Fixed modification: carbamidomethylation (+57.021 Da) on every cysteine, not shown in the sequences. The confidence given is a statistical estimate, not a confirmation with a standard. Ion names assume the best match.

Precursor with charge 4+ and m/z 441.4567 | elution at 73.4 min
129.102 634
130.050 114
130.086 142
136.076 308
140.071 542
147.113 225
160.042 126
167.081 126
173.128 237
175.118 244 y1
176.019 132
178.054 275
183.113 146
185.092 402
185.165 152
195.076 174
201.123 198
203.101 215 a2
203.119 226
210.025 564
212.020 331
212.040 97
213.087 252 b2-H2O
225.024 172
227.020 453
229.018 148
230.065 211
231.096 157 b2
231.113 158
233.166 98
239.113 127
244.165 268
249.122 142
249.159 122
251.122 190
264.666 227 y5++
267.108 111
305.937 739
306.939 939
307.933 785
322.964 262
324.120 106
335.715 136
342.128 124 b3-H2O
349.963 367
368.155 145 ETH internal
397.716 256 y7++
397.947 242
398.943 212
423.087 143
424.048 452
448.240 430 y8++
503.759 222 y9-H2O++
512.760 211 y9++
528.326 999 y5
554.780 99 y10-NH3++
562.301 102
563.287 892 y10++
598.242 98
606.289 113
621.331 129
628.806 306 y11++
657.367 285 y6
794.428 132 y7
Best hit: ETEFMTETHEPGKAR
Posterior probability: 99%
Modifications: none
Elemental formula: C74H115N21O27S
Calculated mass: 1761.7992 Da
Precursor error: -0.9 ppm
Share of listed intensity explained: 30%
Neutral mass: 1761.798 Da
Order not fixed by the main ion series: E1-T2, E3-F4, P11-A14

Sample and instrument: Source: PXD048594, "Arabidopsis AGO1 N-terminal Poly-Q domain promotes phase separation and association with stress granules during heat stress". Sample organism: Arabidopsis thaliana. Recorded for this sample: material: seedlings, GFP immunoprecipitate. Enzyme: trypsin. Instrument used: Q Exactive Plus.